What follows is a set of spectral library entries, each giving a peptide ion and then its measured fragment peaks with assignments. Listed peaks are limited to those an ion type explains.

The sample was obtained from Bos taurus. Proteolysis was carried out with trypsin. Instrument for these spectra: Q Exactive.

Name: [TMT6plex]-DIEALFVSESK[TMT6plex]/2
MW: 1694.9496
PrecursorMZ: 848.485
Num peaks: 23
120.0804 29 imm F
230.1697 100 intact tag
345.1965 46 b1
376.2748 39 y1
430.2845 10 a2
458.2804 18 b2
463.3060 25 y2
559.3273 7 a3
587.3221 37 b3
592.3482 10 y3
658.3586 38 b4
679.3829 26 y4
743.4518 7 a5
771.4427 36 b5
778.4501 16 y5
839.4796 8 precursor-H2O++
918.5105 24 b6
925.5188 24 y6
1017.5800 13 b7
1038.6045 10 y7
1109.6365 10 y8
1238.6808 7 y9
1351.7653 7 y10
Reliability: confident, 99%